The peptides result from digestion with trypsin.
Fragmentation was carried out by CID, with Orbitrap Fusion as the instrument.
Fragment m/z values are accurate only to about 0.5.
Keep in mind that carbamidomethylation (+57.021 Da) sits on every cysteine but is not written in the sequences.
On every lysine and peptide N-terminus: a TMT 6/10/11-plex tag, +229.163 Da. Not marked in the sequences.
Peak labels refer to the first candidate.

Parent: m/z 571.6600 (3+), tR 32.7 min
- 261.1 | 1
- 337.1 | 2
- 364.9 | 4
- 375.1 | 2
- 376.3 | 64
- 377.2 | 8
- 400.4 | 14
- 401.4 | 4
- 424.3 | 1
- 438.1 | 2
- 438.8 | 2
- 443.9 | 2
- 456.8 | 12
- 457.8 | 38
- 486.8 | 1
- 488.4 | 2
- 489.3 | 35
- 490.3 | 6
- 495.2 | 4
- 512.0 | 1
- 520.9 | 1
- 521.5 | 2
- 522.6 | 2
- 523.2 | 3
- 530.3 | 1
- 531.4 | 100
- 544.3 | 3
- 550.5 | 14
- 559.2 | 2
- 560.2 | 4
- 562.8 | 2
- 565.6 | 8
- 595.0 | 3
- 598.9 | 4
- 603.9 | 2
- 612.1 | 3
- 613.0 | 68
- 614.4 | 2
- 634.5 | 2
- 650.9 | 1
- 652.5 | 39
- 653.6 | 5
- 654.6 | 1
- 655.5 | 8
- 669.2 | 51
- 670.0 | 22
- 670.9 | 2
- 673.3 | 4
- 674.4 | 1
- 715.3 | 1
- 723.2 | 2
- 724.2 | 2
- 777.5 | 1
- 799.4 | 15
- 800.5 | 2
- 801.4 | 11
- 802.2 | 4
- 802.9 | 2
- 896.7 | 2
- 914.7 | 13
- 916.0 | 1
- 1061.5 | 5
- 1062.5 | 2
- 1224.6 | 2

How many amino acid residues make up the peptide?
The peptide has 11 residues.

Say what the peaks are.
531.4 → b8²⁺
613.0 → b9²⁺
376.3 → y1
669.2 → b10²⁺
652.5 → y3
457.8 → b7²⁺
489.3 → y2
799.4 → y4
400.4 → y4²⁺
914.7 → b7
456.8 → y5²⁺
801.4 → b6
377.2 → y1 13C
490.3 → y2 13C
1061.5 → b8
653.6 → y3 13C
673.3 → b5
802.2 → b6 13C
544.3 → b4
1224.6 → b9
800.5 → y4 13C
1062.5 → b8 13C
674.4 → b5 13C

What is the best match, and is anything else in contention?
SAGVEQLM(ox)YIK, 99%